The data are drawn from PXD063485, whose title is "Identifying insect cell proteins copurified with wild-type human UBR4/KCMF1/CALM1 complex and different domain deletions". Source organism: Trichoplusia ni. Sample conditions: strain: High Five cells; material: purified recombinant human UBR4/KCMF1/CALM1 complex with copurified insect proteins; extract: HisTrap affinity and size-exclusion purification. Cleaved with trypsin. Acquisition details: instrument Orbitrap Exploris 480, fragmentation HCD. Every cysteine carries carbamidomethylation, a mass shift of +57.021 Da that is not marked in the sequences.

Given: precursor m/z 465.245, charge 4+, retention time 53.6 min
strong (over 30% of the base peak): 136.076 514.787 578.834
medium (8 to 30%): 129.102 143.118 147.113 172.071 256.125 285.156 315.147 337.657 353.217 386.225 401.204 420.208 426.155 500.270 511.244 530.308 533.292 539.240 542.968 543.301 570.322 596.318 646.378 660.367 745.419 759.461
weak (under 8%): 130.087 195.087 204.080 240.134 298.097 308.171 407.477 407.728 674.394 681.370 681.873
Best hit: ACHGIYPLRDVCIRK (confidence 99%)
Formula: C80H132N26O21S2
Cleavages seen: 7 of 14
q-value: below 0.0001
Order taken from the database: A1-C2, L8-R14
Annotation: y(1)-H2O (129.102); y(1)-NH3 (130.087); imm Y (136.076); y(1) (147.113); int HG (195.087); a(2) (204.080); int CH (298.097); int HGI (308.171); y(9)^3 (386.225); y(13)^4 (407.477); y(13)^4 13C (407.728); b(4) (426.155); a(5) (511.244); y(8)^2 (530.308); b(5) (539.240); y(13)^3 (542.968); y(13)^3 13C (543.301); y(9)-NH3^2 (570.322); y(9)^2 (578.834); y(10)^2 (660.367); y(12)^2 (745.419)